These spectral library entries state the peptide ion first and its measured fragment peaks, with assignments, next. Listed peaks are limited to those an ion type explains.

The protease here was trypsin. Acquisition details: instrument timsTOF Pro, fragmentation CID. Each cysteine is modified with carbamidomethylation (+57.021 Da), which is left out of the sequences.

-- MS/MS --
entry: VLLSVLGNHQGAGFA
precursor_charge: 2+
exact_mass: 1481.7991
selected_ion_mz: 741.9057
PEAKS
858.38 100.00 (y_9)
971.47 50.05 (y_10)
512.34 25.17 (b_5)
395.26 14.40 (b_4-H2O)
494.34 14.26 (b_5-H2O)
1070.53 12.74 (y_11)
933.54 11.32 (b_9)
607.41 10.69 (b_6-H2O)
413.27 9.90 (b_4)
1157.58 9.82 (y_12)
1189.66 7.92 (b_12)
1270.64 6.10 (y_13)
732.90 5.78 (precursor-H2O++)
733.41 5.78 (precursor-NH3++)
1246.67 5.15 (b_13)
796.48 4.91 (b_8)
ID confidence: 99%

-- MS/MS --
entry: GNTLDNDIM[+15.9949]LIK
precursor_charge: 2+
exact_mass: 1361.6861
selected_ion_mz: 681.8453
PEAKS
977.49 100.00 (y_8)
862.47 31.45 (y_7)
1362.68 30.25 (precursor)
672.84 25.56 (precursor-H2O++)
386.20 15.17 (b_4)
1090.58 12.18 (y_9)
748.43 11.71 (y_6)
913.50 11.62 (y_8-CH4SO)
1191.62 10.77 (y_10)
587.31 9.44 (y_10-H2O++)
633.40 7.60 (y_5)
368.19 6.15 (b_4-H2O)
444.21 6.15 (int NTLD)
458.18 6.11 (int LDND)
490.19 5.30 (int NDIM[+15.9949])
273.12 4.61 (b_3)
596.31 4.06 (y_10++)
ID confidence: 99%